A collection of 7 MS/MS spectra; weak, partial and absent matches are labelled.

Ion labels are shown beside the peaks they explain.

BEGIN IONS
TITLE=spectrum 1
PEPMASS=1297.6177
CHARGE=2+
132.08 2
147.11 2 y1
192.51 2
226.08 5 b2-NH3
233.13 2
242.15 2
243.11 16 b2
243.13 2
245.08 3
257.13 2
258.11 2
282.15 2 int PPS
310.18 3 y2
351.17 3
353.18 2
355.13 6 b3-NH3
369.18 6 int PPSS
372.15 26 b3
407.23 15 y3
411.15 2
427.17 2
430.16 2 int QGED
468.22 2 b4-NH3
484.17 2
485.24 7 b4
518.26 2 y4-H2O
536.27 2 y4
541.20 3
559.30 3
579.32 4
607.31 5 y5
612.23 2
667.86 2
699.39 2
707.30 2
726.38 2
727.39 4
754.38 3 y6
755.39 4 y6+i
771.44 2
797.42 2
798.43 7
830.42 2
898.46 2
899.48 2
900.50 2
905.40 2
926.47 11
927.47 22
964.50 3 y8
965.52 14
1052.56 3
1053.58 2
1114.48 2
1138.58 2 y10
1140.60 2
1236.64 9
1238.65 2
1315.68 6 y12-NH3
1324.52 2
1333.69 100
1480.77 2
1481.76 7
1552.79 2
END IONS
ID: NQEIQQGEDAFPPSSPLFAEPYK isolated at M+2
Est. probability: 98%
Chemical formula: C117H170N28O39 | Protein's organism: Homo sapiens

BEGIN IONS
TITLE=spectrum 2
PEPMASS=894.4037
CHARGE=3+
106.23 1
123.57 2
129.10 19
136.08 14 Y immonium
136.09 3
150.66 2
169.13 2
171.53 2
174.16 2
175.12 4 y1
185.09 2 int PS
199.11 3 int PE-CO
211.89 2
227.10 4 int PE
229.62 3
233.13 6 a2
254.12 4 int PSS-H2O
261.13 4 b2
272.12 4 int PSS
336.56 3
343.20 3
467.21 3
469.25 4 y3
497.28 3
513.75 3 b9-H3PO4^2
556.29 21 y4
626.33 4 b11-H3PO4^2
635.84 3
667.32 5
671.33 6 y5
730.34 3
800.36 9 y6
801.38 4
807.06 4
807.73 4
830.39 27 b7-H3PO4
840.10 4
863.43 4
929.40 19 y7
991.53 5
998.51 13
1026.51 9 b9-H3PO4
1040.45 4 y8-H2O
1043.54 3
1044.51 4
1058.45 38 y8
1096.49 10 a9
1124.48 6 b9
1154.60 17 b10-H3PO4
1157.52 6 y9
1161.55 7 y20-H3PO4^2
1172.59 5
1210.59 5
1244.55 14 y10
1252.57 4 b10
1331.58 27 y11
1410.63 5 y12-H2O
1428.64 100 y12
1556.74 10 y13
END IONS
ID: YPESNRT(ph)PVKPSSVEEEDSFFR isolated at M+1
Est. probability: 70%
Other candidates: YPES(ph)NRTPVKPSSVEEEDSFFR isolated at M+1 (30%)
The site of the modification is ambiguous.
Protein's organism: Homo sapiens

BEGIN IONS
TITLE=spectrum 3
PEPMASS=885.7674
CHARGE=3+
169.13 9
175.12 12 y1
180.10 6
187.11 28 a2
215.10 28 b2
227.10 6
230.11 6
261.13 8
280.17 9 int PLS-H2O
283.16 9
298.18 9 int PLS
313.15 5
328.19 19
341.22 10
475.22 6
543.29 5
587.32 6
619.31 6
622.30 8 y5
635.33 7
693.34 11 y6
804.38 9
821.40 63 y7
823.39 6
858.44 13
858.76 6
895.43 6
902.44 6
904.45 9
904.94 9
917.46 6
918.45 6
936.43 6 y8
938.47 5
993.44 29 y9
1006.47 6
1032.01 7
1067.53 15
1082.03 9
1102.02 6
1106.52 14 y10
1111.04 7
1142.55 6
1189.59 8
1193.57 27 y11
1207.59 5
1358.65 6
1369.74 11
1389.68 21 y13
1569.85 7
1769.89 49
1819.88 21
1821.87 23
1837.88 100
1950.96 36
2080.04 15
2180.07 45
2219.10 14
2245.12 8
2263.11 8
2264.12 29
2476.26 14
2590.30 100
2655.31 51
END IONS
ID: DVVMTQT(ph)PLSLPVSLGDQASISC(cam)R isolated at M+1
Est. probability: 50%
Other candidates: DVVMT(ph)QTPLSLPVSLGDQASISC(cam)R isolated at M+1 (20%); DVVMTQTPLS(ph)LPVSLGDQASISC(cam)R isolated at M+1 (15%)
The site of the modification is ambiguous.

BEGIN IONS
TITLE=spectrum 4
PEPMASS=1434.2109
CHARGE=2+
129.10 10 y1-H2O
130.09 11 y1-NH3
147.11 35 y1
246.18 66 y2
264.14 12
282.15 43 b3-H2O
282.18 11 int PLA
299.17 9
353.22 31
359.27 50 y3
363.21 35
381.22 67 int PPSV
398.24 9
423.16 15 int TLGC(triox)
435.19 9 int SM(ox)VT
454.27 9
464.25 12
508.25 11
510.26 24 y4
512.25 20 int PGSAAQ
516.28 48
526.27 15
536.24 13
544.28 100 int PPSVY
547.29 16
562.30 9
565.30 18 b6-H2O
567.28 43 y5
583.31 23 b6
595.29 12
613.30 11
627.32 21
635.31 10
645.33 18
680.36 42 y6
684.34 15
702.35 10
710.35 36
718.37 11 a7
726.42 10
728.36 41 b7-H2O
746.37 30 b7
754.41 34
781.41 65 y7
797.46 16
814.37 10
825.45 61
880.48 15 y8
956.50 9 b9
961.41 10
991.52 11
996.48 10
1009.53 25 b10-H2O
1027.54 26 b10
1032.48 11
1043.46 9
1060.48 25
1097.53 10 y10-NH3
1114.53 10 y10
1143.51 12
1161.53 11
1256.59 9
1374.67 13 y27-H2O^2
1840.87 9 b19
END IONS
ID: TTPPSVYPLAPGSAAQTNSM(ox)VTLGC(triox)LVK
Est. probability: 85%
Chemical formula: C123H203N31O43S2

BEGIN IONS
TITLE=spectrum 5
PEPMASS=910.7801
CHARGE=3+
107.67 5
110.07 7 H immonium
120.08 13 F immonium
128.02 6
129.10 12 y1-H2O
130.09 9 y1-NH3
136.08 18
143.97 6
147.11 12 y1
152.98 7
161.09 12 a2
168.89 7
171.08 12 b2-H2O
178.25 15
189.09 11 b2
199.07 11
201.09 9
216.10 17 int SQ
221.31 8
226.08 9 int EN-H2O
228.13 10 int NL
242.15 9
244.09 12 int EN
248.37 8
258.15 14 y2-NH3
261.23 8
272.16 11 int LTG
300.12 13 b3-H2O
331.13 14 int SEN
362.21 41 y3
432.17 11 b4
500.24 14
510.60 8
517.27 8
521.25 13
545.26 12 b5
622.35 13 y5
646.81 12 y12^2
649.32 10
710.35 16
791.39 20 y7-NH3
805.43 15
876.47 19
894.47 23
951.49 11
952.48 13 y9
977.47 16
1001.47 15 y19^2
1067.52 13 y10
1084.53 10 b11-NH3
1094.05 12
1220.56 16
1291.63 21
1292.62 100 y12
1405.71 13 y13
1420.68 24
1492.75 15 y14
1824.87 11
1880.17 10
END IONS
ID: TSENLALTGVDHSLPQDGSN(deam)AFISQK
Est. probability: 55%
Other candidates: TSENLALTGVDHSLPQ(deam)DGSNAFISQK (25%)
The site of the modification is ambiguous.

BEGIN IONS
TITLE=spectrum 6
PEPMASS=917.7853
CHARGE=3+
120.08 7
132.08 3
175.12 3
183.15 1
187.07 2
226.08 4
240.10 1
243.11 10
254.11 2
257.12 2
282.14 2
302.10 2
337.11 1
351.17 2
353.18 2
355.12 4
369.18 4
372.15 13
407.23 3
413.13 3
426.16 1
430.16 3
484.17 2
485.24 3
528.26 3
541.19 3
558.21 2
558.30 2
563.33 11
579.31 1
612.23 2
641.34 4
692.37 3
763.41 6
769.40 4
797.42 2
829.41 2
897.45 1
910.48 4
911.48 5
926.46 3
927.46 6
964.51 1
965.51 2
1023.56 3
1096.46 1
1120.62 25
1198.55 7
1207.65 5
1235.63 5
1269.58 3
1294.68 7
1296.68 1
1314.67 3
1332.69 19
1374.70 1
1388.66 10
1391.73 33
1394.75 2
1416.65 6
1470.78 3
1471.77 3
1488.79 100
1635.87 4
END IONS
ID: not identified

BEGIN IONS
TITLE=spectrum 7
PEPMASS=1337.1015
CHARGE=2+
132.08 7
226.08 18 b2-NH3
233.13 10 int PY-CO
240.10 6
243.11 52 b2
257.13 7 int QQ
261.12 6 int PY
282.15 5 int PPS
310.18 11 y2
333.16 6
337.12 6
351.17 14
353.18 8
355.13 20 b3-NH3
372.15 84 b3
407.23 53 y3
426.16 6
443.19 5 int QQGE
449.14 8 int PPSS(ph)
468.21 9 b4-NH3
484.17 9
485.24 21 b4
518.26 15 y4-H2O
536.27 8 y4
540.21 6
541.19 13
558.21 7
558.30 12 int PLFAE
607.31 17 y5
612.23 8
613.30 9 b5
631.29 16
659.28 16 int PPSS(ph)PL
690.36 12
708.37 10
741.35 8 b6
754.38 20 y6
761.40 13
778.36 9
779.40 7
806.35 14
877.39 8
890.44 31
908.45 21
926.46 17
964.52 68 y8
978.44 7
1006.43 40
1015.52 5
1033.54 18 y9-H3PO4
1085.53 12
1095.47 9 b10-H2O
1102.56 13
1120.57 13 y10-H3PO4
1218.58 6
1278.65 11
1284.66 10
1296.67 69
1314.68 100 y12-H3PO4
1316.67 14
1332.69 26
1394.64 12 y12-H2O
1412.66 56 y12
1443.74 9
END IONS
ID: NQEIQQGEDAFPPSS(ph)PLFAEPYK isolated at M+1
Est. probability: 90%
Other candidates: NQEIQQGEDAFPPS(ph)SPLFAEPYK isolated at M+1 (10%)
The site of the modification is ambiguous.
Chemical formula: C117H171N28O42P | Protein's organism: Homo sapiens

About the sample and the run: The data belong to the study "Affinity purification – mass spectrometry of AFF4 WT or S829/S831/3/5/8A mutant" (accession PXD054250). Sample source (organism): Homo sapiens. Proteins were proteolysed with trypsin. The instrument used was Orbitrap Fusion Lumos. Fragment peaks have been charge-reduced to 1+ wherever their charge could be determined.